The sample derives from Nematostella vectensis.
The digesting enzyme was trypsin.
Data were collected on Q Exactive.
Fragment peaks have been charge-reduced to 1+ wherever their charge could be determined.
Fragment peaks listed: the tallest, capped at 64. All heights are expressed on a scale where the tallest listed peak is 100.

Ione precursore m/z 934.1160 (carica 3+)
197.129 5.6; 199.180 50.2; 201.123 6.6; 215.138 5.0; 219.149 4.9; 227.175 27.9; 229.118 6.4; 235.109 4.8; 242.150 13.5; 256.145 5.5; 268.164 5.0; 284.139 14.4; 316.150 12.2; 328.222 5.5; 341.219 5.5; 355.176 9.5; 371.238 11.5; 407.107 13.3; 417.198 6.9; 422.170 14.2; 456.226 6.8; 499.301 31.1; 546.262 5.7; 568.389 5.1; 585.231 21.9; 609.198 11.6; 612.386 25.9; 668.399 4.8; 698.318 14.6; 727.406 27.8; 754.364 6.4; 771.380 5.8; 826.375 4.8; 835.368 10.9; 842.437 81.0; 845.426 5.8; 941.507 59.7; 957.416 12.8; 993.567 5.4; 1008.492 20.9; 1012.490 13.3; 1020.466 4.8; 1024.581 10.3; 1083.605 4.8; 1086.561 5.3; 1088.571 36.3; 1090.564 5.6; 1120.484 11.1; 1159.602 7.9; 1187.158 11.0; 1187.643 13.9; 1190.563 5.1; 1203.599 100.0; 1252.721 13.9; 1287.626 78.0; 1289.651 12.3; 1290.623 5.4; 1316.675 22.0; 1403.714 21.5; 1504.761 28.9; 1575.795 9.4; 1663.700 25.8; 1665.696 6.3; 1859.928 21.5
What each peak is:
y3 422.170
y4 585.231
y5 698.318
y6 826.375
y7 957.416
y8 1120.484
y13 1663.700
b3 242.150
Shortlist:
1. GIADISPLSLGIPTDTEYMQIYC[Carbamidomethyl]DK (good)
PTMs: carbamidomethylation on C23 | Formula: C123H194N28O42S2 | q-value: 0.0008 | Protein: Acyl-CoA dehydrogenase family member 10 (NEMVEDRAFT_v1g102677, A7S305) | Residues: 484-508 | Organism: Nematostella vectensis | Neutral mass: 2799.326 Da | Order not shown by the fragments: G1-A3, D4-I12, P13-E17, C23-K25